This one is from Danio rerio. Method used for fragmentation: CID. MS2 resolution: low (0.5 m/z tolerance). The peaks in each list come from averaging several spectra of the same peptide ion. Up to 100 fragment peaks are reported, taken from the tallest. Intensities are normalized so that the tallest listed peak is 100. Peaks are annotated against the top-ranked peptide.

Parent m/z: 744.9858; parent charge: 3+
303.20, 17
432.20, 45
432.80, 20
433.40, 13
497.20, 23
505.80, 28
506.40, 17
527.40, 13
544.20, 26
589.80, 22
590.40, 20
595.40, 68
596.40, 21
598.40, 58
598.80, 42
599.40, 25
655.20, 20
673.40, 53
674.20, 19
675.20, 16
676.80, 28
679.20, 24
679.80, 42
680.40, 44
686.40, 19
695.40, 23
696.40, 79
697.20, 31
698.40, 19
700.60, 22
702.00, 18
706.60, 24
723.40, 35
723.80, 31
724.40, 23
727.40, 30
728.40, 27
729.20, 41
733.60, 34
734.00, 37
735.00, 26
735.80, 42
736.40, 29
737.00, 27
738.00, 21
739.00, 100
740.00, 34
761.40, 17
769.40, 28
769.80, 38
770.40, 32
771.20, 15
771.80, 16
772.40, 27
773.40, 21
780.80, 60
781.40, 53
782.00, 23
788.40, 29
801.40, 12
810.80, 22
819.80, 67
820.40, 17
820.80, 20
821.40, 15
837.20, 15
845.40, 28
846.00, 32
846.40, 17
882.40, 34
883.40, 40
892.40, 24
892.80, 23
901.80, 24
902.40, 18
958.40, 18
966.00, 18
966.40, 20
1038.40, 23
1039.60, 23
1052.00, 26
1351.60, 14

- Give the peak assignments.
  - 303.20: y2 +QR
- 432.20: y3 +E
- 595.40: y4 +Y
- 696.40: y5 +T
- 882.40: y6 +W
- 505.80: y7^2 +Q
- 598.40: y9^2 +GQ
- 679.80: y10^2 +Y
- 723.40: y11^2 +S
- 780.80: y12^2 +D
- 845.40: y13^2 +E
- 902.40: y14^2 +L
- 544.20: b5
- 673.40: b6 +E
- 788.40: b7 +D
- 1038.40: b9 +SY
- 1351.60: b12 +GQQ
- 769.80: b13^2 +W
- 819.80: b14^2 +T
- 966.00: b16^2 +YE
- 770.40: b7-18
- 739.00: precursor-18^3
- 596.40: y4 M+1

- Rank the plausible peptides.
  1) SNNDLEDSYGQQWTYEQR, 0.99

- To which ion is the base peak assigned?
  What appears at m/z 739.00 is precursor-18^3, namely the whole peptide after loss of water.

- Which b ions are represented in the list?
  b5, b6, b7, b9, b12, b13, b14 and b16.

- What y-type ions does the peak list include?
  y2, y3, y4, y5, y6, y7, y9, y10, y11, y12, y13 and y14.